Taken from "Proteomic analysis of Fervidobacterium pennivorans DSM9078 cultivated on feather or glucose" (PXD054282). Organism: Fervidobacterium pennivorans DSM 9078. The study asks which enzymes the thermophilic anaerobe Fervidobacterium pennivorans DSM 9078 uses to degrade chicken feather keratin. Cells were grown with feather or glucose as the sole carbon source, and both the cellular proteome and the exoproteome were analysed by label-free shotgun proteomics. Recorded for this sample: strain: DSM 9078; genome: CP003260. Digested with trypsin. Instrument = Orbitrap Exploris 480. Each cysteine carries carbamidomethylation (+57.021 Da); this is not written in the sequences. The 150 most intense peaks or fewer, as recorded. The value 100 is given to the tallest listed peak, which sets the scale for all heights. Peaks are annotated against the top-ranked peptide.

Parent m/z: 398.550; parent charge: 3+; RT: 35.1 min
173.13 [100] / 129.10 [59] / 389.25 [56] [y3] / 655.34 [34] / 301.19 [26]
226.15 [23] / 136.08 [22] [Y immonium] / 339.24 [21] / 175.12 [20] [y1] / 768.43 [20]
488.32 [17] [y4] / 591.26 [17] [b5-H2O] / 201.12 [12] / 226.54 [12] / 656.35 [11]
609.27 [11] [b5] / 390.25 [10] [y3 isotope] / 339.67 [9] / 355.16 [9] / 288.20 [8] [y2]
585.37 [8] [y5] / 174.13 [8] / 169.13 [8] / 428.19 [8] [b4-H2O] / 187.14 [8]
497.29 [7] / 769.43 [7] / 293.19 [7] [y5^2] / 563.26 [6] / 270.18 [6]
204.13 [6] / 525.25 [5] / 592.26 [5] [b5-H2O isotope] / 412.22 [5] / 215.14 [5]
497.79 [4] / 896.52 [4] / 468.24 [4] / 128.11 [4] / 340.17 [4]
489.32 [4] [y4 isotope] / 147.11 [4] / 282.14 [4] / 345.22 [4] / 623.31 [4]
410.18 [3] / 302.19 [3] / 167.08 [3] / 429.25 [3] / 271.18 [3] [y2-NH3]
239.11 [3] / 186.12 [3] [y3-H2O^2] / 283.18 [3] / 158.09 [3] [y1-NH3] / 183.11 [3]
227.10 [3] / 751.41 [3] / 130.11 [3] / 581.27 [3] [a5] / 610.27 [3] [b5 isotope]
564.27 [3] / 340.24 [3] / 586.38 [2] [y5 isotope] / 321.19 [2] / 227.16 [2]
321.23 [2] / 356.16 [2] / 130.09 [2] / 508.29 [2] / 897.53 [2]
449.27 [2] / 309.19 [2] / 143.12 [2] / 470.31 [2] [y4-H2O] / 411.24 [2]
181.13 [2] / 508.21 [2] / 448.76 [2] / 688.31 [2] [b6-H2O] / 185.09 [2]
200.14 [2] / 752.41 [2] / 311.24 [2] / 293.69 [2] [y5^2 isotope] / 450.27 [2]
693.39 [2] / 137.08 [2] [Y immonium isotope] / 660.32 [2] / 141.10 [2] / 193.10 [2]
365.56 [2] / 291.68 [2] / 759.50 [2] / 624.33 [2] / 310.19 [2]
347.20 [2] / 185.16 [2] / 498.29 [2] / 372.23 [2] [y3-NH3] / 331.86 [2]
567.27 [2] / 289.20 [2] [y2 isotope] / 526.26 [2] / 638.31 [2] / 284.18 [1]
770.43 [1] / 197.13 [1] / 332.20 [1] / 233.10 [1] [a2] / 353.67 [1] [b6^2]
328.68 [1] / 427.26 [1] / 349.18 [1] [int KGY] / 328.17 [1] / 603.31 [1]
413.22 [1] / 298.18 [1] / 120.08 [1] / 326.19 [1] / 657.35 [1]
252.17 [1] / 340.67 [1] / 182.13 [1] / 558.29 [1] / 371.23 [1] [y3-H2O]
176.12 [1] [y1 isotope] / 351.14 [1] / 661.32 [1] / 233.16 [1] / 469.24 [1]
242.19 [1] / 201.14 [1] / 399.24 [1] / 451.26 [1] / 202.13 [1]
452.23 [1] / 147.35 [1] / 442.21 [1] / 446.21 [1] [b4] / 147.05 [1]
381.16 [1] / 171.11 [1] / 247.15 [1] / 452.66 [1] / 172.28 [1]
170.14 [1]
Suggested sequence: EMKGYPVTIR
Assignment confidence: 0.99
Molecular formula: C53H88N14O15S | Calculated mass: 1192.6274 Da | Backbone bonds with an ion: 6 of 9 | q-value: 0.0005 | Source protein: Pyruvate, phosphate dikinase (Ferpe_0884, H9UBV4) | Protein's organism: Fervidobacterium pennivorans
Another precursor seems to contribute: SLPKLPEQPGK/3 at m/z 398.57, with y1 147.11 | b2 201.12 | y2 204.13 | y3 301.19 | y4 429.25 | y5 558.29 | y6 655.34 | y7 768.43 | y8 896.52